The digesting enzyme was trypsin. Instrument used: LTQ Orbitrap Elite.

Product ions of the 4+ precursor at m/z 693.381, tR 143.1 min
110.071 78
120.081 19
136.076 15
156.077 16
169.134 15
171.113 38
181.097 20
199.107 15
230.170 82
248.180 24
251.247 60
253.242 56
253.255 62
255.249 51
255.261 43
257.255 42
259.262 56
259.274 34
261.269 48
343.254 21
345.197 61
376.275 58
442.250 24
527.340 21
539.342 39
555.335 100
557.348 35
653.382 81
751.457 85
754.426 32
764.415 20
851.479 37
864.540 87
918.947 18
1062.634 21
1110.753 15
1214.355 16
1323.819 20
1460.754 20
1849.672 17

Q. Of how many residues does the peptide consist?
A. Number of residues: 21.

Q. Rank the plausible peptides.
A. [TMT6plex]-DPIPVLPTVHYNMGGVPTNYK[TMT6plex]
Estimated confidence: 99%

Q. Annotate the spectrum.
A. 555.34 b3, 864.54 b6, 751.46 b5, 230.17 tag ion, 653.38 y3, 110.07 immonium H, 345.20 b1, 376.28 y1, 539.34 y2, 171.11 internal PT-CO, 851.48 y5, 754.43 y4, 442.25 b2, 1062.63 b8, 527.34 a3, 181.10 internal PT-H2O, 136.08 immonium Y, 199.11 internal PT

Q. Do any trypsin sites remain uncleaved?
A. The peptide contains none.

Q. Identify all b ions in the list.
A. b1, b2, b3, b5, b6 and b8.